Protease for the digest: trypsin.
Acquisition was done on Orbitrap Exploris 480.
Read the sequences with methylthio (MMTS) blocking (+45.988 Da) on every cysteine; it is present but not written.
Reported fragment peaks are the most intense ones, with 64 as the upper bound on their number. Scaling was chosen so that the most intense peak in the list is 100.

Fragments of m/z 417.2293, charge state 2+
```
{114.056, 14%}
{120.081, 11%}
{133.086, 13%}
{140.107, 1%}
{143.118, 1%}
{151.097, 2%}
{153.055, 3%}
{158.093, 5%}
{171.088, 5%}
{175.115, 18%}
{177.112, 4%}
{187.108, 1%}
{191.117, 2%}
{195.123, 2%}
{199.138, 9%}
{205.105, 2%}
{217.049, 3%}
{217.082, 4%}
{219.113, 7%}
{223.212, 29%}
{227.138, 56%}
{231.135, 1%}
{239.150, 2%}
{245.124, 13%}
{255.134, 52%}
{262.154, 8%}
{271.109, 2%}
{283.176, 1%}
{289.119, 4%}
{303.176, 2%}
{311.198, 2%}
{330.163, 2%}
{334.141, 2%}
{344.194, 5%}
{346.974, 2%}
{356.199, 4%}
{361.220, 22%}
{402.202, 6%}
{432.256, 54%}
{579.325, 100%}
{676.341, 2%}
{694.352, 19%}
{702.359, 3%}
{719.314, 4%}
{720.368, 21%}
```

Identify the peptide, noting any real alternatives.
[+26.0157]-LDFAVSR
Assignment confidence: 0.85
Other contenders: anything else (0.15)

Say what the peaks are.
| m/z | ion |
|---|---|
| 120.081 | imm F |
| 140.107 | b1 |
| 158.093 | y1-NH3 |
| 187.108 | int(VS) |
| 191.117 | int(FA-CO) |
| 219.113 | int(FA) |
| 227.138 | a2 |
| 245.124 | y2-NH3 |
| 255.134 | b2 |
| 262.154 | y2 |
| 334.141 | int(DFA) |
| 344.194 | y3-NH3 |
| 361.220 | y3 |
| 402.202 | b3 |
| 432.256 | y4 |
| 579.325 | y5 |
| 676.341 | y6-H2O |
| 694.352 | y6 |

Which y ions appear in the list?
y2, y3, y4, y5 and y6.

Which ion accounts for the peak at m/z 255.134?
That's b2 at m/z 255.134, in other words the first 2 residues (LD), charge 1+.

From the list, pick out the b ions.
b1, b2 and b3.

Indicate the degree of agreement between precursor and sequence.
The theoretical m/z is 417.2294, which gives an error of -0.3 ppm.